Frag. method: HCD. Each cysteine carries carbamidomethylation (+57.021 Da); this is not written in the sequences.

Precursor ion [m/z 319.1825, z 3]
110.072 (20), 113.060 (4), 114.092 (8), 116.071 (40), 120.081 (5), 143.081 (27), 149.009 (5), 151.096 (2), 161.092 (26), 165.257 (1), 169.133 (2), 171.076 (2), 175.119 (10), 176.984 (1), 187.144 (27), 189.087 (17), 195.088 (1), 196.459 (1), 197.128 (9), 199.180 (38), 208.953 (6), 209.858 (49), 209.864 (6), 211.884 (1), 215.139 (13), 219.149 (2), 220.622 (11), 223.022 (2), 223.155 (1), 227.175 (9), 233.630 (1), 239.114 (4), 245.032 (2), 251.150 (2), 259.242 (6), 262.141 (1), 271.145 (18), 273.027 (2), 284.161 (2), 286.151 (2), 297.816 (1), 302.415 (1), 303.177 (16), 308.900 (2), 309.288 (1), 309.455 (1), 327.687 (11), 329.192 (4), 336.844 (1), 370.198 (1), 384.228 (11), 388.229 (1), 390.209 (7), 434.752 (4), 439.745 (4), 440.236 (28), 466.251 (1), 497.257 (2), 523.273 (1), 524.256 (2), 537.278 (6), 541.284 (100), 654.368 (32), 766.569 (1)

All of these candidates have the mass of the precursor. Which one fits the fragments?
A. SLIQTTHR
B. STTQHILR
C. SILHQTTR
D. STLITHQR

Select D (STLITHQR). Matched fragment ions of the b and y series: 2 for A, 4 for B, 2 for C and 11 for D.

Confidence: 99%
Peaks accounted for:
- 110.07: immonium H
- 161.09: a2
- 171.08: b2-H2O
- 175.12: y1
- 187.14: internal-TL-CO
- 189.09: b2
- 197.13: internal-TL-H2O
- 199.18: internal-LI-CO
- 215.14: internal-TL
- 220.62: y3 2+
- 227.18: internal-LI
- 239.11: internal-TH
- 262.14: y4-H2O 2+
- 271.15: y4 2+
- 284.16: b3-H2O
- 286.15: y2-NH3
- 303.18: y2
- 327.69: y5 2+
- 384.23: y6 2+
- 434.75: y7 2+
- 440.24: y3
- 523.27: y4-H2O
- 524.26: y4-NH3
- 541.28: y4
- 654.37: y5